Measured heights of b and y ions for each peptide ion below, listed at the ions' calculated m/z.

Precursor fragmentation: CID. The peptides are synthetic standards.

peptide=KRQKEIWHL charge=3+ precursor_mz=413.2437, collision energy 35
132.10 9 y1
135.08 1 y2++
143.11 1 b2++
207.13 1 b3++
228.12 1 y3++
269.16 12 y2
271.18 17 b4++
285.20 3 b2
335.70 8 b5++
349.19 20 y5++
392.25 21 b6++
413.23 1 y6++
413.26 1 b3
455.24 15 y3
477.26 5 y7++
485.29 6 b7++
541.36 5 b4
553.81 100 b8++
568.32 15 y4
670.40 1 b5
697.37 10 y5
783.48 1 b6
825.46 1 y6
953.52 1 y7
969.56 1 b7

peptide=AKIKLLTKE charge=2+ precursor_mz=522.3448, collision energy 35
148.06 1 y1
200.14 24 b2
276.16 10 y2
302.19 1 y5++
313.22 16 b3
366.24 1 y6++
377.20 15 y3
384.77 1 b7++
422.78 4 y7++
441.32 8 b4
448.82 100 b8++
486.83 11 y8++
490.29 12 y4
554.40 7 b5
603.37 21 y5
667.49 22 b6
731.47 36 y6
768.53 35 b7
844.55 62 y7
896.63 8 b8
972.65 1 y8

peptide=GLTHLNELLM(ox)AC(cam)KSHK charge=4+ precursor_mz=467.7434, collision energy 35
147.11 1 y1
167.10 1 y4+++
171.11 4 b2
186.11 1 y3++
205.11 1 b4++
220.45 1 y5+++
244.13 1 y6+++
272.16 1 b3
284.17 1 y2
318.68 1 b6++
330.83 2 y8+++
365.69 2 y6++
368.53 4 y9+++
371.20 1 y3
383.20 4 b7++
411.54 2 y10+++
439.20 11 y7++
439.74 11 b8++
487.25 6 y12+++
495.75 24 y8++
496.28 28 b9++
499.92 1 b13+++
522.30 1 b5
552.29 10 y9++
566.62 100 y14+++
569.80 1 b10++
574.62 2 b15+++
604.31 1 y15+++
605.32 1 b11++
616.81 8 y10++
636.35 3 b6
659.33 1 y5
673.83 1 y11++
685.33 1 b12++
730.37 1 y6
730.37 1 y12++
749.38 1 b13++
765.39 4 b7
798.90 1 y13++
861.43 1 b15++
878.47 1 b8

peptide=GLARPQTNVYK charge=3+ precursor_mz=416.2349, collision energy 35
147.11 1 y1
171.11 6 b2
199.63 1 b4++
205.13 1 y3++
242.15 1 b3
248.16 1 b5++
262.15 1 y4++
310.18 1 y2
312.18 1 b6++
312.67 1 y5++
362.71 1 b7++
376.70 1 y6++
398.25 1 b4
425.23 1 y7++
469.26 1 b9++
503.28 3 y8++
523.29 1 y4
538.80 100 y9++
550.80 1 b10++
595.34 1 y10++
623.36 1 b6
624.34 1 y5
724.41 1 b7
752.39 1 y6
838.45 1 b8
849.45 1 y7
937.52 1 b9

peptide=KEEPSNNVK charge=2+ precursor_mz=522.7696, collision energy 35
147.11 1 y1
246.18 3 y2
258.14 5 b2
286.14 2 b5++
329.68 3 y6++
343.16 6 b6++
360.22 5 y3
387.19 22 b3
394.20 3 y7++
400.18 11 b7++
474.27 7 y4
484.24 6 b4
561.30 3 y5
571.27 1 b5
658.35 100 y6
685.32 5 b6
787.39 49 y7
799.36 17 b7
898.43 24 b8
916.44 64 y8

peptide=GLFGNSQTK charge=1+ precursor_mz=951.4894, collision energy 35
318.18 1 b3
375.20 2 b4
376.22 6 y3
463.25 33 y4
489.25 5 b5
576.28 8 b6
577.29 12 y5
634.32 57 y6
704.34 8 b7
781.38 100 y7
805.38 16 b8
894.47 4 y8

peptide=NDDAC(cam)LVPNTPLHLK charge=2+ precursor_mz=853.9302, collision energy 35
260.20 1 y2
345.10 2 b3
397.26 1 y3
416.14 2 b4
460.27 2 y8++
509.81 1 y9++
510.34 1 y4
566.35 1 y10++
576.17 2 b5
607.39 5 y5
646.36 1 y11++
681.88 5 y12++
689.26 6 b6
708.44 2 y6
724.34 1 b13++
739.40 4 y13++
780.88 1 b14++
788.32 17 b7
796.91 1 y14++
822.48 2 y7
885.38 1 b8
919.54 100 y8
999.42 1 b9
1018.60 15 y9
1100.47 1 b10
1131.69 6 y10
1197.52 1 b11
1291.72 3 y11
1310.60 1 b12
1362.76 1 y12
1447.66 2 b13
1477.78 1 y13
1560.75 1 b14

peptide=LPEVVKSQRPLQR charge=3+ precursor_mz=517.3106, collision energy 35
175.12 5 y1
211.14 7 b2
257.16 1 y4++
303.18 1 y2
335.21 1 y5++
340.19 7 b3
377.23 1 b7++
399.24 3 y6++
416.26 1 y3
439.26 7 b4
441.26 34 b8++
442.76 33 y7++
506.80 16 y8++
513.31 1 y4
519.31 1 b9++
538.32 4 b5
556.34 43 y9++
567.84 1 b10++
605.87 59 y10++
624.38 1 b11++
666.42 3 b6
670.39 97 y11++
688.41 6 b12++
718.92 100 y12++
753.45 1 b7
797.47 1 y6
881.51 1 b8
884.51 1 y7
1012.60 1 y8
1037.61 1 b9
1134.66 1 b10

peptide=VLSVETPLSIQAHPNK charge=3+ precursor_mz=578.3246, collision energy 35
213.16 9 b2
248.14 1 y4++
261.16 1 y2
283.66 1 y5++
300.19 1 b3
347.69 1 y6++
358.21 1 y3
399.26 1 b4
404.23 1 y7++
447.74 1 y8++
504.29 1 y9++
528.30 1 b5
552.81 3 y10++
566.30 3 y5
603.34 6 y11++
629.35 1 b6
667.86 13 y12++
688.38 1 b13++
694.36 1 y6
717.39 9 y13++
736.91 1 b14++
760.91 100 y14++
793.93 1 b15++
807.45 1 y7
817.45 5 y15++
839.49 1 b8
894.48 1 y8
926.52 1 b9
1007.56 1 y9
1104.62 1 y10
1205.66 1 y11
1375.76 1 b13

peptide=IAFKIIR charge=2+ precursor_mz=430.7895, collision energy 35
175.12 7 y1
185.13 15 b2
265.19 4 y4++
287.19 9 b5++
288.20 13 y2
332.20 5 b3
338.73 100 y5++
343.73 1 b6++
374.25 81 y6++
401.29 55 y3
460.29 4 b4
529.38 40 y4
573.38 5 b5
676.45 73 y5
686.46 6 b6
747.49 16 y6

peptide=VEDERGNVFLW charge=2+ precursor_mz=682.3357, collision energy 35
205.10 15 y1
229.12 2 b2
315.15 1 b5++
318.18 29 y2
344.15 2 b3
446.25 1 y7++
450.21 3 b8++
465.25 25 y3
473.19 1 b4
510.77 1 y8++
523.75 15 b9++
564.32 4 y4
568.28 1 y9++
580.29 100 b10++
629.29 5 b5
632.80 1 y10++
686.31 1 b6
735.38 1 y6
800.35 11 b7
891.48 2 y7
899.42 68 b8
1020.53 2 y8
1046.49 57 b9
1135.55 7 y9
1159.57 77 b10
1264.60 1 y10

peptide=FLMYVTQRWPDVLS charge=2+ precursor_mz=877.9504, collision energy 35
261.16 1 b2
318.20 1 y3
392.20 3 b3
433.23 1 y4
520.27 1 b8++
530.28 31 y5
551.29 1 y9++
555.26 7 b4
600.82 1 y10++
613.31 4 b9++
654.33 12 b5
661.84 5 b10++
682.35 11 y11++
716.36 53 y6
719.35 12 b11++
747.87 5 y12++
755.38 14 b6
768.89 70 b12++
804.42 5 y13++
825.43 100 b13++
872.46 2 y7
883.44 2 b7
1000.52 9 y8
1039.54 41 b8
1101.57 25 y9
1200.64 7 y10
1225.62 81 b9
1322.67 1 b10
1363.70 6 y11
1437.70 4 b11
1494.74 1 y12
1536.77 5 b12
1607.83 1 y13
1649.85 1 b13